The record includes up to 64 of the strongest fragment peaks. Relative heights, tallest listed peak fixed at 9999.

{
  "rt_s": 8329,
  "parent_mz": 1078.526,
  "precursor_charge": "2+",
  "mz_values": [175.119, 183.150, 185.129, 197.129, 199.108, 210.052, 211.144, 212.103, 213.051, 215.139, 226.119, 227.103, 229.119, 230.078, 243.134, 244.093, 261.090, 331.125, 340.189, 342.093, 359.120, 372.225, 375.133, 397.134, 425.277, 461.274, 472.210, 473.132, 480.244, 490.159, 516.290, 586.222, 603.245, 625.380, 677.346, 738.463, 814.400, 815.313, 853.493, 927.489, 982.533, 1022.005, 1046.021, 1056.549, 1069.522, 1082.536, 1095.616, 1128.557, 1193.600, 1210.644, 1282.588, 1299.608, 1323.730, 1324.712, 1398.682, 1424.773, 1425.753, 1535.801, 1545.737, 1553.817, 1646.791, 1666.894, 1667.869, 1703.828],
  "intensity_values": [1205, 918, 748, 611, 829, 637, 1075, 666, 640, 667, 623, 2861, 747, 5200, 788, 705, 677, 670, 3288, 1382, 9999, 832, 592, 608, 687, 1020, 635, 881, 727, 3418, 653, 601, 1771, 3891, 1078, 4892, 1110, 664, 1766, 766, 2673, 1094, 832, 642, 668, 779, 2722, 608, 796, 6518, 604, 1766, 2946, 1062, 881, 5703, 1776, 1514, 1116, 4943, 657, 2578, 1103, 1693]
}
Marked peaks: 372.225 y3 +PQK, 625.380 y5 +PR, 738.463 y6 +L, 853.493 y7 +D, 982.533 y8 +E, 1095.616 y9 +I, 1210.644 y10 +D, 1323.730 y11 +I, 1424.773 y12 +T, 1553.817 y13 +E, 1666.894 y14 +L, 230.078 b2 +DN, 359.120 b3 +E, 490.159 b4 +M, 603.245 b5 +L, 1535.801 y13-H2O, 213.051 b2-NH3, 342.093 b3-NH3, 473.132 b4-NH3, 586.222 b5-NH3, 331.125 a3, 1069.522 precursor-H2O^2, 183.150 internal LP-CO, 197.129 internal TI-H2O, 211.144 internal LP, 215.139 internal TI, 226.119 internal PQ, 229.119 internal ID, 243.134 internal LE, 244.093 internal NE, 261.090 internal EM, 375.133 internal NEM
Best match: DNEMLETIDIEDLPRPQK, probability 90%
Mods: none
Monoisotopic mass: 2155.0467 Da
Intensity explained: 69%
Backbone bonds with an ion: 13 of 17
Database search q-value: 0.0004
Protein match: Cytochrome c oxidase assembly factor 3 (coa-3, Q20033)
Observed mass: 2155.037 Da
Residues the ladder does not order: D1-N2, P14-R15, P16-K18

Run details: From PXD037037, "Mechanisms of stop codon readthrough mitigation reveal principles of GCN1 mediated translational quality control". Organisms in this study: Caenorhabditis elegans and Homo sapiens. The study examines how metazoan cells clear proteins made by stop codon readthrough into the 3′UTR, involving the BAG6 chaperone complex and the ribosome collision sensor GCN1. Proteomics covers affinity pull-downs (GFP-Trap interactome and mRNA pull-down of a YFP reporter) from C. elegans and samples from human HEK293 cells. Protein cleavage by trypsin. MS2 spectra: HCD, acquired on Q Exactive HF.